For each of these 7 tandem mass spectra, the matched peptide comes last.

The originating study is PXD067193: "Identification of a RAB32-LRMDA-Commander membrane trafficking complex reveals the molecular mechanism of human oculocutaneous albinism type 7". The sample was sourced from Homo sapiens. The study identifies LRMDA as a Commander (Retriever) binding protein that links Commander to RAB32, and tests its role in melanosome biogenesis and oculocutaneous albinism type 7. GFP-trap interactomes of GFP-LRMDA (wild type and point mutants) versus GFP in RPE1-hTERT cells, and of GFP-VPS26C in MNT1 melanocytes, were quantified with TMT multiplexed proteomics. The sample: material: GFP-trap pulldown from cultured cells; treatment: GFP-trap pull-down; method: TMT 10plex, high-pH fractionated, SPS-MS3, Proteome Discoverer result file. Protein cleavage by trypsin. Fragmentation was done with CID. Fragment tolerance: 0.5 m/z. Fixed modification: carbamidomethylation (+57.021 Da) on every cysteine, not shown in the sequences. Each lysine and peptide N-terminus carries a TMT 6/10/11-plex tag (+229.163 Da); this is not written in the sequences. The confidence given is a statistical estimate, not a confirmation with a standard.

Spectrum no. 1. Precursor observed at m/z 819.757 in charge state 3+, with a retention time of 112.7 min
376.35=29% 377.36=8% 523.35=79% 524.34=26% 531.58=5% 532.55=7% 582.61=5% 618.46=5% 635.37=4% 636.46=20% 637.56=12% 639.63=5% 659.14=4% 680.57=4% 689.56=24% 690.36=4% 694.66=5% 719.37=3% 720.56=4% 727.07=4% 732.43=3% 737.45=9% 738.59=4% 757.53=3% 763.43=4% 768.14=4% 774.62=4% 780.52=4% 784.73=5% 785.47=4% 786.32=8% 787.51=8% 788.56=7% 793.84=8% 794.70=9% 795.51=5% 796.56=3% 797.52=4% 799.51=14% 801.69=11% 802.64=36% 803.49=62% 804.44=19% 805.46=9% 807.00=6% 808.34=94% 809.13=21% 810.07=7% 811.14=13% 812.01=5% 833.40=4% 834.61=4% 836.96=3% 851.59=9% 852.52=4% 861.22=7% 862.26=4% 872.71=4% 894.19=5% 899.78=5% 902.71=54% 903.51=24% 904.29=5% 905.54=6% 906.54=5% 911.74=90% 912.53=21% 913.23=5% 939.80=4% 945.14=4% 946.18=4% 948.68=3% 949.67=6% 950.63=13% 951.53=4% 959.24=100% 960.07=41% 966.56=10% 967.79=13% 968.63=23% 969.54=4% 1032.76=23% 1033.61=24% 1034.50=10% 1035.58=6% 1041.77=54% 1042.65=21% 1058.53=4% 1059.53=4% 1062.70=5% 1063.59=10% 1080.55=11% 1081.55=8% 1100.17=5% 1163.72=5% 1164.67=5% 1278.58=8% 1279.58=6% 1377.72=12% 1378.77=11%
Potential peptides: {"LSTSWTEEDVNDNTLFK": 0.99}
Assignments:
- 376.35: y1
- 377.36: y1 isotope
- 523.35: y2
- 524.34: y2 isotope
- 636.46: y3
- 689.56: b10 2+
- 737.45: y4
- 738.59: y4 isotope
- 786.32: b5-H2O
- 851.59: y5
- 852.52: y5 isotope
- 902.71: b14-H2O 2+
- 905.54: b6
- 911.74: b14 2+
- 959.24: b15-H2O 2+
- 966.56: y6
- 967.79: b15 2+
- 1032.76: b16-H2O 2+
- 1041.77: b16 2+
- 1063.59: y7-NH3
- 1080.55: y7
- 1081.55: y7 isotope
- 1163.72: b8
- 1164.67: b8 isotope
- 1278.58: b9
- 1279.58: b9 isotope
- 1377.72: b10
- 1378.77: b10 isotope

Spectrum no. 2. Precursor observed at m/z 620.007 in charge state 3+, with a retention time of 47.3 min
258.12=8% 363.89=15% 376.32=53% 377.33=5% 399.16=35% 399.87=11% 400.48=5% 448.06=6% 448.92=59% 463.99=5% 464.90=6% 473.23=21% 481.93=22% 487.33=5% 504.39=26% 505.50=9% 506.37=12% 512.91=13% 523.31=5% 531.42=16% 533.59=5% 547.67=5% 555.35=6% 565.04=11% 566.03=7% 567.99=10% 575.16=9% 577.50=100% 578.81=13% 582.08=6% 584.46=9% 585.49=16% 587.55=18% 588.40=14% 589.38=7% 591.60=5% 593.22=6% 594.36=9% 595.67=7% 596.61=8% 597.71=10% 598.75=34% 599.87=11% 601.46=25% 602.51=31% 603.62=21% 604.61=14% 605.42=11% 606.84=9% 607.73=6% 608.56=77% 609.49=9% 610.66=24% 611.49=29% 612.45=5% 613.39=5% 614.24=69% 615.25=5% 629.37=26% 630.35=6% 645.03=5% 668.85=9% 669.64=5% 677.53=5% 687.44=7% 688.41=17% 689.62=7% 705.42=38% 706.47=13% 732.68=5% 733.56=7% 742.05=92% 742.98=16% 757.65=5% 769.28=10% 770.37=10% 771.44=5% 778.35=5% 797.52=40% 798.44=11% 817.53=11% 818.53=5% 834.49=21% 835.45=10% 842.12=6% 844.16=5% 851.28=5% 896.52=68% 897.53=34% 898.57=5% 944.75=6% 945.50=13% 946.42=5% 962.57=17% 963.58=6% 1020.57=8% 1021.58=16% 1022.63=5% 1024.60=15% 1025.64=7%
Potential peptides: {"GVENPAVQESNQK": 0.99}
Assignments:
- 376.32: y1
- 377.33: y1 isotope
- 399.16: b6 2+
- 448.92: b7 2+
- 481.93: y6 2+
- 504.39: y2
- 505.50: y2 isotope
- 512.91: b8 2+
- 531.42: y7 2+
- 577.50: b9 2+
- 614.24: precursor-H2O 3+
- 629.37: b4
- 630.35: b4 isotope
- 668.85: b11-H2O 2+
- 687.44: y4-H2O
- 688.41: y4-NH3
- 705.42: y4
- 706.47: y4 isotope
- 742.05: b12 2+
- 797.52: b6
- 798.44: b6 isotope
- 834.49: y5
- 835.45: y5 isotope
- 896.52: b7
- 897.53: b7 isotope
- 945.50: y6-NH3
- 946.42: y6-NH3 isotope
- 962.57: y6
- 963.58: y6 isotope
- 1024.60: b8
- 1025.64: b8 isotope

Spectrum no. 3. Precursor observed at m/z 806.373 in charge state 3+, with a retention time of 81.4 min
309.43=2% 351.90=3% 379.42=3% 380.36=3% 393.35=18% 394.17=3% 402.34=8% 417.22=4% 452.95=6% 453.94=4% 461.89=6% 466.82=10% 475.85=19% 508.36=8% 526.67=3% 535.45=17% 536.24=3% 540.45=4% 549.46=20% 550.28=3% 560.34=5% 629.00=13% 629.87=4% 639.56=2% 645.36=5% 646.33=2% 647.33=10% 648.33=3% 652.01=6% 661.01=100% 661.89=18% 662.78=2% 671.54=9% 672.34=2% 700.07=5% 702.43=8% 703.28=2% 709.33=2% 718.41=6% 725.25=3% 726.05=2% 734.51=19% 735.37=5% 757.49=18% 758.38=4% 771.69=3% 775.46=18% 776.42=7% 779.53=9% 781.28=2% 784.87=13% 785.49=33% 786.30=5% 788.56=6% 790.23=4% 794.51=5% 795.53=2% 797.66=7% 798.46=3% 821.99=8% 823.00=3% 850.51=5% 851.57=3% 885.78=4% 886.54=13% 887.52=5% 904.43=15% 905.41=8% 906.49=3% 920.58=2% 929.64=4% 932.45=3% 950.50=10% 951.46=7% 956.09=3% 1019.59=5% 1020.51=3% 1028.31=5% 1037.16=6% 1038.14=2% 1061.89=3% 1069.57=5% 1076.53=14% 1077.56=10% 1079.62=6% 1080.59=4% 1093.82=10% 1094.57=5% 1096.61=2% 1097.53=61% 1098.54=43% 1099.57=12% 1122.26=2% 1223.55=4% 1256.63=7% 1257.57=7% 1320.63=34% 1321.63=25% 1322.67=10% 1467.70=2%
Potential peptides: {"YDHGTFFPM[Oxidation]GDEGASSQIGR": 0.99}
Assignments:
- 393.35: b1
- 394.17: b1 isotope
- 402.34: b5 2+
- 475.85: b6 2+
- 508.36: b2
- 549.46: b7 2+
- 560.34: y5
- 645.36: b3
- 646.33: b3 isotope
- 647.33: y6
- 648.33: y6 isotope
- 661.01: y13 2+
- 671.54: b9 2+
- 702.43: b4
- 703.28: b4 isotope
- 718.41: y7
- 734.51: y14 2+
- 757.49: b11 2+
- 775.46: y8
- 776.42: y8 isotope
- 785.49: b5-H2O
- 786.30: b5-H2O isotope
- 821.99: b12 2+
- 904.43: y9
- 905.41: y9 isotope
- 932.45: b6-H2O
- 950.50: b6
- 951.46: b6 isotope
- 1019.59: y10
- 1020.51: y10 isotope
- 1037.16: b17 2+
- 1076.53: y11
- 1077.56: y11 isotope
- 1093.82: b18 2+
- 1097.53: b7
- 1098.54: b7 isotope
- 1223.55: y12
- 1320.63: y13
- 1321.63: y13 isotope
- 1467.70: y14

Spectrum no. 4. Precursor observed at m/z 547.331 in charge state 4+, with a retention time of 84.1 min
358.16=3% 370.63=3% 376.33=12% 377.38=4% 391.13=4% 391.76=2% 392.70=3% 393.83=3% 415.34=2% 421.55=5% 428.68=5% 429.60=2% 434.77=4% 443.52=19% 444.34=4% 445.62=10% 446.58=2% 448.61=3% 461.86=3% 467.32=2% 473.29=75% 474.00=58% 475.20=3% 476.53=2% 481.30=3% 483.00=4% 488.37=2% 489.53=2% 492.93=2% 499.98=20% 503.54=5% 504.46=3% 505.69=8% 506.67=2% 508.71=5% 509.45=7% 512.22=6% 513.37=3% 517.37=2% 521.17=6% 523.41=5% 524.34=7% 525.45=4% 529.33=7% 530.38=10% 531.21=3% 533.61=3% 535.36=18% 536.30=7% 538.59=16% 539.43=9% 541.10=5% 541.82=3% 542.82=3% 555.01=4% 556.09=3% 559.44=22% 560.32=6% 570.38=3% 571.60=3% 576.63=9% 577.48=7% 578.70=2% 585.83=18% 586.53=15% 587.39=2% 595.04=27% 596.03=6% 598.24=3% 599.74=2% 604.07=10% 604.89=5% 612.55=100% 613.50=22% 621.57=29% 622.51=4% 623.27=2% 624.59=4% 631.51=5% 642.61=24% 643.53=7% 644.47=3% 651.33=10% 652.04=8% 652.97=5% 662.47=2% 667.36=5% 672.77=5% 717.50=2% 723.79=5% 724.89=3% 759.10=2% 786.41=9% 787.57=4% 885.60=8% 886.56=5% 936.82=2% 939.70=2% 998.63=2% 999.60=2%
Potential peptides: {"ELEANVLATAPDKK": 0.99}
Assignments:
- 376.33: y1
- 377.38: y1 isotope
- 443.52: b6 2+
- 473.29: y4 2+
- 535.36: b8 2+
- 559.44: y6 2+
- 585.83: b9 2+ or y7-H2O 2+
- 595.04: y7 2+
- 612.55: b10-H2O 2+
- 621.57: b10 2+
- 642.61: y8-H2O 2+
- 651.33: y8 2+
- 786.41: b5
- 787.57: b5 isotope
- 885.60: b6
- 886.56: b6 isotope

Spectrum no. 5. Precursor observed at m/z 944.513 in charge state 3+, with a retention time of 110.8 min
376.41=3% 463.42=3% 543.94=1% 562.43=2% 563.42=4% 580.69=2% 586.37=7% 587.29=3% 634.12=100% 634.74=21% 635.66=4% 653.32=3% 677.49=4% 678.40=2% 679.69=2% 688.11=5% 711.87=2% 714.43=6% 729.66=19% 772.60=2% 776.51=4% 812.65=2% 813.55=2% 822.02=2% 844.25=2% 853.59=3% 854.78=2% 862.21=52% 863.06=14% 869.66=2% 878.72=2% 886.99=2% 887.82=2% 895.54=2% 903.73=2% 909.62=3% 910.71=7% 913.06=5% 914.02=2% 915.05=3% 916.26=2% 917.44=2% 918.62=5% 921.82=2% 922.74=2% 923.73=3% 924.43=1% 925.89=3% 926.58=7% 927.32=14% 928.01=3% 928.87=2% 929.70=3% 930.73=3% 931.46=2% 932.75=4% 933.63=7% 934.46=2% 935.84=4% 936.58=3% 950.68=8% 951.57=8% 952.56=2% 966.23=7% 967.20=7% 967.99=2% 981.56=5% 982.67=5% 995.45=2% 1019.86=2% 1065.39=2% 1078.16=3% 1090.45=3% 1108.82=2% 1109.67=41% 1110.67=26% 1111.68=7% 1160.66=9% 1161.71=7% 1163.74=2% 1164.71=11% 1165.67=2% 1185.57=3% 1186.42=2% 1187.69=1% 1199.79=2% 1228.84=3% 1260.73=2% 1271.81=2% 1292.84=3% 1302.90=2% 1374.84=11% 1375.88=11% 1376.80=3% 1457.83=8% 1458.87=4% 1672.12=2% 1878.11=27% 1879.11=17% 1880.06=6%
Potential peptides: {"YFISLQQPPAPAEPESAVDVSK": 0.99}
Assignments:
- 376.41: y1
- 463.42: y2
- 653.32: b3
- 677.49: y4
- 678.40: y4 isotope
- 729.66: y12 2+
- 776.51: y5
- 853.59: b5
- 854.78: b5 isotope
- 862.21: y15 2+
- 981.56: b6
- 1078.16: b18 2+
- 1109.67: b7
- 1110.67: b7 isotope
- 1160.66: y9
- 1161.71: y9 isotope
- 1228.84: b21 2+
- 1271.81: y10-H2O
- 1374.84: b10
- 1375.88: b10 isotope
- 1457.83: y12
- 1458.87: y12 isotope

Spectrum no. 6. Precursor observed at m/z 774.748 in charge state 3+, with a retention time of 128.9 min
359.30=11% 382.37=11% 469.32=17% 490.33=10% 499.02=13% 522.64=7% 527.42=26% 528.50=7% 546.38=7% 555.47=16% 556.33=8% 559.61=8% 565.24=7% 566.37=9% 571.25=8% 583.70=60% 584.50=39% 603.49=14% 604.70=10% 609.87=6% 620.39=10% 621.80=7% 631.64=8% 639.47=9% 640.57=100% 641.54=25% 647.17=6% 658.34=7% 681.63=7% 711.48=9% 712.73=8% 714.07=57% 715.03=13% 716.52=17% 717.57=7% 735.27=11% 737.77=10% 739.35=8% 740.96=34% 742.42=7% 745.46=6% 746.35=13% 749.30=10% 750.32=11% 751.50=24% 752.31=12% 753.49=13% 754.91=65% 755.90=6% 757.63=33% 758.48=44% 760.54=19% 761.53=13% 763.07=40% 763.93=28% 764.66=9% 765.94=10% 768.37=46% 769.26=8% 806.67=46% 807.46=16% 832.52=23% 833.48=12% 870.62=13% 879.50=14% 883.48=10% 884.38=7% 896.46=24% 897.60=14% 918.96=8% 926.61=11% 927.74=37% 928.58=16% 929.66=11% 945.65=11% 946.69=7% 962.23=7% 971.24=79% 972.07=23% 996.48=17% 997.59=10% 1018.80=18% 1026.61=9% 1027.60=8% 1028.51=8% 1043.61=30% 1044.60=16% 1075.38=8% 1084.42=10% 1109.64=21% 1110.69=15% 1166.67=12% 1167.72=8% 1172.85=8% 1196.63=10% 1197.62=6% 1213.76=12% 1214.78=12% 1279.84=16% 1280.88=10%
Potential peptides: {"EPAPDSGLLGLFQGQNSLLH": 0.99}
Assignments:
- 359.30: b1
- 382.37: y3
- 469.32: y4
- 527.42: b3
- 528.50: b3 isotope
- 565.24: y5-H2O
- 566.37: y5-NH3
- 583.70: b10 2+
- 640.57: b11 2+
- 711.48: y6
- 714.07: b12 2+
- 739.35: b5
- 749.30: y14 2+
- 768.37: y7
- 769.26: y7 isotope
- 806.67: b14 2+
- 870.62: b15 2+
- 879.50: y8-NH3
- 883.48: b7
- 884.38: b7 isotope
- 896.46: y8
- 897.60: y8 isotope
- 927.74: b16 2+
- 962.23: b17-H2O 2+
- 971.24: b17 2+
- 996.48: b8
- 997.59: b8 isotope
- 1043.61: y9
- 1044.60: y9 isotope
- 1084.42: b19 2+
- 1109.64: b9
- 1110.69: b9 isotope
- 1166.67: b10
- 1167.72: b10 isotope
- 1213.76: y11
- 1279.84: b11
- 1280.88: b11 isotope

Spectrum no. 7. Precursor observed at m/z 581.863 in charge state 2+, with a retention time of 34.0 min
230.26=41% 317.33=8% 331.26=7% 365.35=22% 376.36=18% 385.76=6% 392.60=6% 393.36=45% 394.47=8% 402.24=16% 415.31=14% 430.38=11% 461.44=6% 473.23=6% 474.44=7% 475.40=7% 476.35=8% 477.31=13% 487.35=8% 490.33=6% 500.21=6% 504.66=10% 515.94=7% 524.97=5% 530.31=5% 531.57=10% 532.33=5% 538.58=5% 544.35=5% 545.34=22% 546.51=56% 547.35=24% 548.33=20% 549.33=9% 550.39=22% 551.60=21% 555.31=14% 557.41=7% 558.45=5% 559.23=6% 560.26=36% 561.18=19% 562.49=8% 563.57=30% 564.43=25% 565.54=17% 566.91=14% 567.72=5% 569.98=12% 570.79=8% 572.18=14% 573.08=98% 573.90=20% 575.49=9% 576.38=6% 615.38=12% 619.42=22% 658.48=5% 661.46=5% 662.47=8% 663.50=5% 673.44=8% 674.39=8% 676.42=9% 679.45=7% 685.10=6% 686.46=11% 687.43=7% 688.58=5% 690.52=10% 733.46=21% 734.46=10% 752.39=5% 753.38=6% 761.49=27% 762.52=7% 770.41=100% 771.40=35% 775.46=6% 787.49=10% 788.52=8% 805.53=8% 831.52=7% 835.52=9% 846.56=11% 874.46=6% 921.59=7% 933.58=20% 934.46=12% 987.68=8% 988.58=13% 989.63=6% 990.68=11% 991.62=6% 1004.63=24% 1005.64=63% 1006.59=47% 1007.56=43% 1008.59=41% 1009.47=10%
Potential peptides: {"SLGQATK": 0.95}
Assignments:
- 317.33: b1
- 376.36: y1
- 402.24: a2
- 430.38: b2
- 477.31: y2
- 487.35: b3
- 530.31: y3-H2O
- 573.08: precursor-H2O 2+
- 615.38: b4
- 676.42: y4
- 686.46: b5
- 733.46: y5
- 734.46: y5 isotope
- 770.41: b6-NH3
- 771.40: b6-NH3 isotope
- 787.49: b6
- 846.56: y6